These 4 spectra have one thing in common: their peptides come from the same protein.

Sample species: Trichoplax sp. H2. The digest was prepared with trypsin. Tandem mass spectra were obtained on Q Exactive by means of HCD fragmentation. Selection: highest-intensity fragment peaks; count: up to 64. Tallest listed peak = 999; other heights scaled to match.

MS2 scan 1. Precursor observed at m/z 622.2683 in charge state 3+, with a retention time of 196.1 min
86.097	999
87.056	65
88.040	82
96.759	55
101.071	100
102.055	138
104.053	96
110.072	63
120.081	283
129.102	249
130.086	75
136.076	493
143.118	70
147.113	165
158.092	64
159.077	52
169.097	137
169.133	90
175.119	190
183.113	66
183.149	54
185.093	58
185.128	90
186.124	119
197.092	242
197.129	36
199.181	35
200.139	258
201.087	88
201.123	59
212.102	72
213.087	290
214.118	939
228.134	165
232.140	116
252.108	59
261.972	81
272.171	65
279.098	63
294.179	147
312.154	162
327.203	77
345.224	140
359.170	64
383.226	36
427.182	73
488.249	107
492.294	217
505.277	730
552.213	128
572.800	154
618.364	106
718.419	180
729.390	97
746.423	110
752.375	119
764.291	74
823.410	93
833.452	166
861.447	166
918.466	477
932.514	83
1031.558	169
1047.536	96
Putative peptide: DGQHNPDYDAEMFLGR
Probability correct: 99%
Annotation:
  86.097 imm(L/I)
  87.056 imm(N)
  88.040 a1
  101.071 imm(Q)
  102.055 imm(E)
  104.053 imm(M)
  110.072 imm(H)
  120.081 imm(F)
  136.076 imm(Y)
  158.092 y1-17
  175.119 y1
  232.140 y2
  345.224 y3
  492.294 y4
  552.213 b5
  752.375 y6
  764.291 b7
  823.410 y7
Another precursor seems to contribute: VNLGDQLPNFK, 2+, precursor 622.84. Ions: y1 147.113, b2 214.118, y2 294.179, b3 327.203, y4 505.277, y5 618.364, y6 746.423, y7 861.447, y8 918.466

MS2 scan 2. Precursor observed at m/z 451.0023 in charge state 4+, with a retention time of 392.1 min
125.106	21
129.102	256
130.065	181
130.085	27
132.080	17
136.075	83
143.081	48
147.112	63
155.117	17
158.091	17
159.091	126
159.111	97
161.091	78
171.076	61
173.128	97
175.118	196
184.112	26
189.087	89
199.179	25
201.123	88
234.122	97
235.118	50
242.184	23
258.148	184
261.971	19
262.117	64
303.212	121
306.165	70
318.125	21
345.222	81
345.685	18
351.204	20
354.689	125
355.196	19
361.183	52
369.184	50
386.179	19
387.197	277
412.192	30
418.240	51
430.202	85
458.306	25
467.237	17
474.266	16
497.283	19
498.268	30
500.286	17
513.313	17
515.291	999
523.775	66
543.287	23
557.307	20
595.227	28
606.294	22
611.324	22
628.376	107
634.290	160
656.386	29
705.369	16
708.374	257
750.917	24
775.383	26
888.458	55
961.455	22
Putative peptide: LSTSELKEWVIPDRK
Probability correct: 99%
Annotation:
  129.102 y1-18
  130.085 y1-17
  147.112 y1
  159.091 imm(W)
  173.128 a2
  201.123 b2
  258.148 y4^2
  303.212 y2
  318.125 int. TSE
  369.184 int. PDR
  418.240 y3
  497.283 y4-18
  498.268 y4-17
  515.291 y4
  543.287 int. KEWV
  557.307 int. LKEW
  628.376 y5
  888.458 b8
Another precursor seems to contribute: RDGTFGVNFVPHELGR, 4+, precursor 450.98. Ions: y1 175.118, y3 345.222, b4 430.202, y4 474.266, y5 611.324, b6 634.290, y6 708.374

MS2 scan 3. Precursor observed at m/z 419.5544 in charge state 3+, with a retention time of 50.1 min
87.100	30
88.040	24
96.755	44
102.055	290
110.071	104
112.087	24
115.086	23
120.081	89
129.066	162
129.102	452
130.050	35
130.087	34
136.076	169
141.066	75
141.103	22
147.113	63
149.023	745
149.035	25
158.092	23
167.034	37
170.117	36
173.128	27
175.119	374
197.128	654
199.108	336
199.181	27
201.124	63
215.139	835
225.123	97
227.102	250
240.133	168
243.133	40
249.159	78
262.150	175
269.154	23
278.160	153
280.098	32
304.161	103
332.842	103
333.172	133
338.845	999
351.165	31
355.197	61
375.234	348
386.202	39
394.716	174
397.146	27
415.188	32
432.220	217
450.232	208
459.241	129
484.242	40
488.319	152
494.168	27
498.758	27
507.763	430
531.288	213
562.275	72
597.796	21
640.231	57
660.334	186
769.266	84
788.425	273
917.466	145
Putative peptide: ELPEKEVQER
Probability correct: 99%
Annotation:
  102.055 a1
  112.087 imm(R-17)
  158.092 y1-17
  175.119 y1
  215.139 a2
  225.123 b2-18
  243.133 b2
  304.161 y2
  338.845 y8^3
  355.197 int. PEK
  386.202 y6-17^2
  394.716 y6^2
  432.220 y3
  450.232 y7-18^2
  459.241 y7^2
  484.242 int. PEKE
  498.758 y8-18^2
  507.763 y8^2
  531.288 y4
  660.334 y5
  788.425 y6
  917.466 y7
Another precursor seems to contribute: GSHDNEEIISR, 3+, precursor 419.53. Ions: y2 262.150, y3 375.234, b4 397.146, y4 488.319, b6 640.231

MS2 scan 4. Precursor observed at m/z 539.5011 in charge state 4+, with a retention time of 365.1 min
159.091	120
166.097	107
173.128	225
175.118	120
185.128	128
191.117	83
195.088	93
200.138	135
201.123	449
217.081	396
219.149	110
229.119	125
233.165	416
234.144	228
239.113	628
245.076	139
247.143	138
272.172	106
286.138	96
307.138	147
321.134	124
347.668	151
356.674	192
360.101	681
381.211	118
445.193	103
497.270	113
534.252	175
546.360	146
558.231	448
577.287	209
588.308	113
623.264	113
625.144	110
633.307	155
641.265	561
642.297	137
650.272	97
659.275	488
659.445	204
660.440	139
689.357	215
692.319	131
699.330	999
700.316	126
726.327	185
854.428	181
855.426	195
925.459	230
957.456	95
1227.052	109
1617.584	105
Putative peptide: HTFGDTVDEDIAKSEEFSK
Probability correct: 99%
Annotation:
  173.128 int. TV-28
  185.128 int. IA
  200.138 int. AK
  201.123 int. TV
  217.081 int. DT
  229.119 int. DI
  234.144 y2
  239.113 b2
  245.076 int. DE
  321.134 b6-18^2
  360.101 int. DED
  381.211 y3
  445.193 int. TVDE
  558.231 b5
  577.287 y10^2
  633.307 y11-17^2
  641.265 b6-18
  659.275 b6
  699.330 y12^2
  726.327 y6
  854.428 y7
  855.426 y7 13C
  925.459 y8

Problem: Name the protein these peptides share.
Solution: Reticulocalbin-3 (TRIADDRAFT_37183, B3RNM3, Trichoplax adhaerens).

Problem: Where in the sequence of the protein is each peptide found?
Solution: DGQHNPDYDAEMFLGR (49-64), ELPEKEVQER (72-81), HTFGDTVDEDIAKSEEFSK (141-159), LSTSELKEWVIPDRK (254-268).

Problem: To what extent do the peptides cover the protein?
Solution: Residues covered: 60; residues in the protein: 319; coverage: 19%.